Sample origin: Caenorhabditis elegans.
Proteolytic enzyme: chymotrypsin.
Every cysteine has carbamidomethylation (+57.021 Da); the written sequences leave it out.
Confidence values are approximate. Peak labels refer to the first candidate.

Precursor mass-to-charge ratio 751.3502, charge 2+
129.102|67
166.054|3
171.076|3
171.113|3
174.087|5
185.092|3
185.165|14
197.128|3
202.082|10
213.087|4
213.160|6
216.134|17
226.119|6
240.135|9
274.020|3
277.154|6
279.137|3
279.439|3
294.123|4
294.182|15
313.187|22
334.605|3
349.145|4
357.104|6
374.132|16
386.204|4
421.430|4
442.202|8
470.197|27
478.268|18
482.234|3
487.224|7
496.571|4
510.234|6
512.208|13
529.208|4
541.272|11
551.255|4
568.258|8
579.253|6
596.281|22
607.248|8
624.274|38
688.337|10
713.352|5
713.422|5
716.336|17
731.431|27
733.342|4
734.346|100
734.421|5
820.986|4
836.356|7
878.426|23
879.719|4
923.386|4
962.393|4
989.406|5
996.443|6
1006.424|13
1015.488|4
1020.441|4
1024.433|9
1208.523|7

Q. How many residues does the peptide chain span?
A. Residue count: 14.

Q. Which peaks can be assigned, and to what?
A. y2 +KF at 294.18, y4 +PS at 478.27, y8 at 878.43, y9 +H at 1015.49, b2 +NS at 202.08, b4 +GD at 374.13, b6 +LH at 624.27, b8 +PD at 836.36, b9 +S at 923.39, b10 +T at 1024.43, b12 +PS at 1208.52, y2-NH3 at 277.15, b4-NH3 at 357.10, b6-NH3 at 607.25, b10-H2O at 1006.42, a2 at 174.09, a6 at 596.28, a10 at 996.44, int(PSK) at 313.19

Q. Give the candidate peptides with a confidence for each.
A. NSGDLHPDSTPSKF
Confidence: near certain
Other contenders: none close

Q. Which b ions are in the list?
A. b2, b4, b6, b8, b9, b10 and b12.